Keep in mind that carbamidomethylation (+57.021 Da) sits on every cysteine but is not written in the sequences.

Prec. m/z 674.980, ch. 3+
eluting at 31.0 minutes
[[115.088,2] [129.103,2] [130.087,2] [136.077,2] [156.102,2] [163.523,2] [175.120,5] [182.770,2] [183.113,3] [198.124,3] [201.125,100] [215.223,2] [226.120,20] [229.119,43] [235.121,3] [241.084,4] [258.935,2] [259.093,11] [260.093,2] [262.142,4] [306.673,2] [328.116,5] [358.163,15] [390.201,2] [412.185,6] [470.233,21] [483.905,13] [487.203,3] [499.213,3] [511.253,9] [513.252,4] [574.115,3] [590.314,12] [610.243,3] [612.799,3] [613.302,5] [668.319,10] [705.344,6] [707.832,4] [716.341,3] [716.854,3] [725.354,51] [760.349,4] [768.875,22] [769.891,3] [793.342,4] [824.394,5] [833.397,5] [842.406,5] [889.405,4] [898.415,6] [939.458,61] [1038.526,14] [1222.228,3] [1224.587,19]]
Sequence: DLEESPQGEVPHDSLQDK (90%)
Modified residues: none | Calculated mass: 2021.9178 Da | Intensity explained: 85% | Observed mass: 2021.918 Da | Order not shown by the fragments: D1-L2, P6-Q7, G8-E9, S14-L15, D17-K18
Ions assigned:
- a2, 201.125
- y8, 939.458
- y13(2+), 725.354
- b2, 229.119
- y14(2+), 768.875
- y8(2+), 470.233
- internal PQ, 226.120
- y11, 1224.587
- b3, 358.163
- y9, 1038.526
- y5, 590.314
- internal EE, 259.093
- y12-NH3(2+), 668.319
- y9-NH3(2+), 511.253
- internal PQGE, 412.185
- y6, 705.344
- y15(2+), 833.397
- y7-H2O, 824.394
- y7, 842.406
- y14-NH3(2+), 760.349
- y16-NH3(2+), 889.405
- internal EE-H2O, 241.084
- y2, 262.142
- y13-H2O(2+), 716.341
- y11(2+), 612.799
- b4, 487.203
- internal PH, 235.121
- internal PQ-CO, 198.124
- y3, 390.201
- y1-H2O, 129.103
- y1-NH3, 130.087

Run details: This sample is of Homo sapiens origin. The fragments were produced by HCD.